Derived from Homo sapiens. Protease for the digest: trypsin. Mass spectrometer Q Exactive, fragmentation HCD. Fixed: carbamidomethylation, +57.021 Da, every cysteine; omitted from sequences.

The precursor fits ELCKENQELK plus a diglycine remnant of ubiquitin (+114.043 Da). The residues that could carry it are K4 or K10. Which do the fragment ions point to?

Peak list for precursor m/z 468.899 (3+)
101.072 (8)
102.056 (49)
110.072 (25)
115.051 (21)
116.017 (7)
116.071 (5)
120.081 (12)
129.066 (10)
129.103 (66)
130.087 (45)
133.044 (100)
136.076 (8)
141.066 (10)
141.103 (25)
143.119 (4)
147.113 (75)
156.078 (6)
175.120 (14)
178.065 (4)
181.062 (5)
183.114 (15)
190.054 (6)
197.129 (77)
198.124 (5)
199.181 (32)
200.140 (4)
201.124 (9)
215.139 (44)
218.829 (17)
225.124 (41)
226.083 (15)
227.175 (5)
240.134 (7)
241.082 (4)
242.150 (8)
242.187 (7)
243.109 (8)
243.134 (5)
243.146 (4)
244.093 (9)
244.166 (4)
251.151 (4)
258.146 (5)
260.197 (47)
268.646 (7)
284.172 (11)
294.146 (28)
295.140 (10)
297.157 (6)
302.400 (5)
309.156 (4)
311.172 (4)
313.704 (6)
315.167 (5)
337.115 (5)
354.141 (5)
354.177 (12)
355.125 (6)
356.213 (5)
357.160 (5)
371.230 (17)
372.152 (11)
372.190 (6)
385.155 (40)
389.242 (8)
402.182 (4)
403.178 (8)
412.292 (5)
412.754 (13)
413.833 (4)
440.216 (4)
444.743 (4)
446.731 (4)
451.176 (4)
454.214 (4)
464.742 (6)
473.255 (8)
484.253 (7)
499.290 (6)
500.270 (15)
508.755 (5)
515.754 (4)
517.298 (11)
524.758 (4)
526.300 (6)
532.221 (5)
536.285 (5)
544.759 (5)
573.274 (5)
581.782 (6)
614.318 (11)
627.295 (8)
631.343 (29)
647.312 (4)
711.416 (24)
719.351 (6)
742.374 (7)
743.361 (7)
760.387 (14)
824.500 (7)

The answer is K4, corresponding to ELCK[+114.0429]ENQELK. What is seen for y_1 at 147.113, y_2 at 260.197 and y_6 at 760.387 fits K4 and does not fit K10.

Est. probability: 99%
Peak identities: Q immonium 101.072; a_1 102.056; y_1-H2O 129.103; y_1-NH3 130.087; C(cam) immonium 133.044; y_1 147.113; a_2 215.139; b_2-H2O 225.124; y_2-H2O 242.187; b_2 243.134; y_2 260.197; int ENQ-H2O 354.141; y_3-H2O 371.230; int ENQ 372.152; b_3-H2O 385.155; y_3 389.242; y_4-H2O 499.290; y_4-NH3 500.270; y_4 517.298; int CK[+114.0429]E 532.221; y_8-NH3^2+ 573.274; y_8^2+ 581.782; y_5-NH3 614.318; b_4-H2O 627.295; y_5 631.343; y_6-H2O 742.374; y_6-NH3 743.361; y_6 760.387